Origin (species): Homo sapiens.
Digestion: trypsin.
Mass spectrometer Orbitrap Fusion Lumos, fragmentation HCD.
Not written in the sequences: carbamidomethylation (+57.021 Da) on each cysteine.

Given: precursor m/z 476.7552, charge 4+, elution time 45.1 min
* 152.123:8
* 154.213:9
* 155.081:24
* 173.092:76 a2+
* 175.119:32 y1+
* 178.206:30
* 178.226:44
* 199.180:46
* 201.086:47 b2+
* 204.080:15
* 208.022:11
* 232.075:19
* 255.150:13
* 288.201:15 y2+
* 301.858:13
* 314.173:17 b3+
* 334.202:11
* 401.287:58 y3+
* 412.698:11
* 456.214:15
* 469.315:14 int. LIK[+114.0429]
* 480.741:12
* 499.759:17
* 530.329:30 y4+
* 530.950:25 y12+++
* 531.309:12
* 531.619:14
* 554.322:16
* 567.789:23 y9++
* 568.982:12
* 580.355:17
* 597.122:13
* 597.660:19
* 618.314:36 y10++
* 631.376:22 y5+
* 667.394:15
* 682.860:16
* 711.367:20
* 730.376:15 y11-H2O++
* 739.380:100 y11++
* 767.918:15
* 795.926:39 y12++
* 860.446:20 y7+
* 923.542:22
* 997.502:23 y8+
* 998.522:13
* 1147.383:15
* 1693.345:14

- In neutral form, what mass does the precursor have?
  With 1.00728 as the proton mass, (m/z − 1.00728) × 4 = 1902.992 Da.

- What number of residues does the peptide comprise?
  It contains 15 residues.

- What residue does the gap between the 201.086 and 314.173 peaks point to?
  Peak-to-peak difference 113.087; matches leucine or isoleucine (L/I), residue mass 113.084.

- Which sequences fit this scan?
  #1 AELIK[+114.0429]THHNDTELIR (confidence 0.99)

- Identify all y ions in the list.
  y1, y2, y3, y4, y5, y7, y8, y9, y10, y11 and y12.

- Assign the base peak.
  mz=739.380; ion=y11++; description=the last 11 residues (KTHHNDTELIR), charge 2+